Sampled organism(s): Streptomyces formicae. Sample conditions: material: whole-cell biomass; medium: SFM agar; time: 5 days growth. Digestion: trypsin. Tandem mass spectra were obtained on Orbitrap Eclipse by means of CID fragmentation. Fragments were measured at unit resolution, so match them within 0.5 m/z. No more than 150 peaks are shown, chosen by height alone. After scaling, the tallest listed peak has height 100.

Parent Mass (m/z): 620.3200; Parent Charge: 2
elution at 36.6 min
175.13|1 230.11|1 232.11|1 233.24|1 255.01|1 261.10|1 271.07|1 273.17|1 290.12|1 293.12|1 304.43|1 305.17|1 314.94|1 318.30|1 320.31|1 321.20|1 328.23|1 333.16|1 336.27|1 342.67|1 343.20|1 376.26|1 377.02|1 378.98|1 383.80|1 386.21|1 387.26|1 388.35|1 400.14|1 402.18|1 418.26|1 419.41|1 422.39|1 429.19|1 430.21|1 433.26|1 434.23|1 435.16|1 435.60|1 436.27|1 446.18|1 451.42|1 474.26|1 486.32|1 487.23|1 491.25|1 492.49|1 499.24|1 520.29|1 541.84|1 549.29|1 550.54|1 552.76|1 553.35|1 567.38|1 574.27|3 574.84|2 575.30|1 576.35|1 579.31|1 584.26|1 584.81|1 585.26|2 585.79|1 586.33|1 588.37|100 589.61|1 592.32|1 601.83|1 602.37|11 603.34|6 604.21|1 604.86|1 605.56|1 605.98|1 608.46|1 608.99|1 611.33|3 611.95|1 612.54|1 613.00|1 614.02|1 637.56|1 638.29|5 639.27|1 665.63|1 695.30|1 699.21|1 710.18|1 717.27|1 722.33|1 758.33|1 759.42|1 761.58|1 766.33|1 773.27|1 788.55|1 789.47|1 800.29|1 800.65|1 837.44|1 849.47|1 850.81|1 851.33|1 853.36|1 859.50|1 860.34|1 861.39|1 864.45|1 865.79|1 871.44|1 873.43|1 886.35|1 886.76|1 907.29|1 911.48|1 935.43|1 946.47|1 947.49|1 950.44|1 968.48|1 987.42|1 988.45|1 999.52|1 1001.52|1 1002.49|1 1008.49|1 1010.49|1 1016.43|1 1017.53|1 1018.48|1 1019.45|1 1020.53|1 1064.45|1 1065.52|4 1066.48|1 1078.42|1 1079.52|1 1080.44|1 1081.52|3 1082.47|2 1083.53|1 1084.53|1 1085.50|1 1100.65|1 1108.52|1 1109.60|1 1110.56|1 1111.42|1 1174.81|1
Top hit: (+304.21)-AM(+15.99)DQALDR
P(correct): 90%
PTMs: a TMTpro tag on the N-terminus and oxidation on M2
Monoisotopic mass: 1238.6250 Da
Error: +0.4 ppm
Share of listed intensity explained: 16%
Bond coverage: 2 of 7
Protein's organism: Streptomyces formicae
Order not shown by the fragments: A1-D3, Q4-D7
Annotated peaks: y5 = 602.37, y5 iso1 = 603.34, parent-H2O++ = 611.33, b3 = 638.29, b3 iso1 = 639.27, b7 = 1065.52, b7 iso1 = 1066.48